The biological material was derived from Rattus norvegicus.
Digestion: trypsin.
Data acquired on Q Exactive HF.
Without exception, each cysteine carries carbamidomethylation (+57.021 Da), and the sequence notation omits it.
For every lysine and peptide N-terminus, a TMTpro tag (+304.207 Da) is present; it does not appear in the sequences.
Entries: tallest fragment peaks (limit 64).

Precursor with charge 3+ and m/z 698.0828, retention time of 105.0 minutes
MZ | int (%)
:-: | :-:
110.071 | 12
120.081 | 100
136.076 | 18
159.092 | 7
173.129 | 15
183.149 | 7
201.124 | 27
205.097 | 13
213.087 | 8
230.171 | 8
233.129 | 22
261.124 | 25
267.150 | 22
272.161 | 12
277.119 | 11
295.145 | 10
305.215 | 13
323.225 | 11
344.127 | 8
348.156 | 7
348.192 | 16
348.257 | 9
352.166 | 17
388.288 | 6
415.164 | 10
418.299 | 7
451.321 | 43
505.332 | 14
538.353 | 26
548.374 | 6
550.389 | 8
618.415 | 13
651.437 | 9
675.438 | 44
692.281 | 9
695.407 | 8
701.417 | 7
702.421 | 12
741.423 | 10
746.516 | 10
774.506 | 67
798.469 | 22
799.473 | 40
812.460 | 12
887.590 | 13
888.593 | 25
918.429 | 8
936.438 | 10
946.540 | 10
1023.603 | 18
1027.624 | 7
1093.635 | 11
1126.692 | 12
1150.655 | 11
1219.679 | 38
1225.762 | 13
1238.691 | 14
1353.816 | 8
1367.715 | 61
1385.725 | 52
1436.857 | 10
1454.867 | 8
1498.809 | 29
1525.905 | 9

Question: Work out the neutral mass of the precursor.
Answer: Subtract 1.00728 from the m/z and multiply the result by 3: 2091.227 Da.

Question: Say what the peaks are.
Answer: 451.32 is y1 +K; 538.35 is y2 +S; 701.42 is y3 +Y; 798.47 is y4 +P; 505.33 is b2 +SI; 618.42 is b3 +I; 675.44 is b4 +G; 774.51 is b5 +V; 887.59 is b6 +I; 746.52 is a5; 348.16 is internal PYS; 120.08 is immonium F; 136.08 is immonium Y; 305.22 is intact tag

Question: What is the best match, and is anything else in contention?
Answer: SIIGVIPYFPYSK
Confidence: 99%

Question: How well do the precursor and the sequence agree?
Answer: The calculated m/z is 698.0828, so the error is 0.0 ppm.

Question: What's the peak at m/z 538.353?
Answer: The ion observed at m/z 538.353 is y2. It represents the last 2 residues (SK), charge 1+.

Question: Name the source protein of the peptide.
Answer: Phosphoribosyl pyrophosphate synthase-associated protein 2 (Prpsap2, O08618), residues 103 to 115.